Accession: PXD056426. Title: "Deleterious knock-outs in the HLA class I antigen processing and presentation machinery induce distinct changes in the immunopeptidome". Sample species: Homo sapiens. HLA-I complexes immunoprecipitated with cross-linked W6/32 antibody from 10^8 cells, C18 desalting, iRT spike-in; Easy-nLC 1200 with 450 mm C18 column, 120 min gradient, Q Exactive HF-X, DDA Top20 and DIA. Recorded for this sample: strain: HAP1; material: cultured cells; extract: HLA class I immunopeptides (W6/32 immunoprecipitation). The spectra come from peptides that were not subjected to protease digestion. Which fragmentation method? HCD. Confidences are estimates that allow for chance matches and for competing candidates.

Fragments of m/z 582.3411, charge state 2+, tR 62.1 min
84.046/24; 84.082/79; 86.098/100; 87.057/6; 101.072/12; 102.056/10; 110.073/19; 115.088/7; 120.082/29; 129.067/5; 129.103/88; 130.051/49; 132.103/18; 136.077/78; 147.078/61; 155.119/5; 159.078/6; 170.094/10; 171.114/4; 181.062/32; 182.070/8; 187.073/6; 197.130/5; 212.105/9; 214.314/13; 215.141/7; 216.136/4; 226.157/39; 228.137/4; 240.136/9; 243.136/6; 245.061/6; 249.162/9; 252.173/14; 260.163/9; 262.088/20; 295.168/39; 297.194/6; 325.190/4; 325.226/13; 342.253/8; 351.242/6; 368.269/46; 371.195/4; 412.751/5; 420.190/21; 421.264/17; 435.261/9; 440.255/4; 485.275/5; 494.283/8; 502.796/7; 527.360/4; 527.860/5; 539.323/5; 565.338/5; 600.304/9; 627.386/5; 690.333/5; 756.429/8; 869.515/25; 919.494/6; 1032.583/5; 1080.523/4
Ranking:
1) KEKLQEIYL (95%)
Elemental formula: C54H90N12O16
Calculated mass: 1162.6598 Da
Cleavages seen: 4 of 8
Protein's organism: Homo sapiens
Stretches of unproven order: K1-Q5
Assignments: 84.046: imm. E-H2O, 84.082: imm. K-NH3, 86.098: imm. L/I, 101.072: imm. Q, 102.056: imm. E, 132.103: y1, 136.077: imm. Y, 240.136: b2-H2O, 295.168: y2, 371.195: int. LQE, 435.261: b7^2, 627.386: b5, 756.429: b6, 869.515: b7, 1032.583: b8